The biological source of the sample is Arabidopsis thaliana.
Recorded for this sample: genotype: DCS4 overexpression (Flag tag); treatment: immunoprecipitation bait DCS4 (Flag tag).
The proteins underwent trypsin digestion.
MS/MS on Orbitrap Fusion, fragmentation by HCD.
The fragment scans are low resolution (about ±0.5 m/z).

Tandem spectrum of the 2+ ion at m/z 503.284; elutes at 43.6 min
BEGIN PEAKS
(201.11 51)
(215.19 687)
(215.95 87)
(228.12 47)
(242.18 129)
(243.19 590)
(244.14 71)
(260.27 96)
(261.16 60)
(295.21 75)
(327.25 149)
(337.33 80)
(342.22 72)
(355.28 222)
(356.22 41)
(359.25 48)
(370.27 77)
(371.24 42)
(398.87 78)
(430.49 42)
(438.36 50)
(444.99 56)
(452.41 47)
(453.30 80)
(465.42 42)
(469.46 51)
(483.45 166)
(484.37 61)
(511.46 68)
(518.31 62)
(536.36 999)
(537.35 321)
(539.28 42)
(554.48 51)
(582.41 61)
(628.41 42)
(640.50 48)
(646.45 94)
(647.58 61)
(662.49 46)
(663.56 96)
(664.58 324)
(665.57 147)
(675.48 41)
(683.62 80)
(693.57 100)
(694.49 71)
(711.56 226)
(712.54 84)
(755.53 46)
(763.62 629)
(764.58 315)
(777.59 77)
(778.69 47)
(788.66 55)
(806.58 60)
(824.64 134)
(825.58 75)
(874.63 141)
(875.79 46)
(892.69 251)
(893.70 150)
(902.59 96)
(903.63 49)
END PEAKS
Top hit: LEVKPGSLY
Probability: 99%
Modified residues: none
Intensity explained: 65%
Bond coverage: 6 of 8
From protein: F17A17.37 protein (ATHA2-1, Q9SFB1)
Protein positions: 98-106
Measured neutral mass: 1004.553 Da
Order taken from the database: P5-S7
What each peak is:
| m/z | ion |
|---|---|
| 295.21 | y2+ |
| 536.36 | y5+ |
| 664.58 | y6+ |
| 763.62 | y7+ |
| 892.69 | y8+ |
| 243.19 | b2+ |
| 711.56 | b7+ |
| 824.64 | b8+ |
| 518.31 | y5-H2O+ |
| 646.45 | y6-H2O+ |
| 874.63 | y8-H2O+ |
| 452.41 | b4-H2O+ |
| 693.57 | b7-H2O+ |
| 806.58 | b8-H2O+ |
| 215.19 | a2+ |
| 537.35 | y5+ isotope |
| 665.57 | y6+ isotope |
| 712.54 | b7+ isotope |
| 764.58 | y7+ isotope |
| 825.58 | b8+ isotope |
| 875.79 | y8-H2O+ isotope |
| 893.70 | y8+ isotope |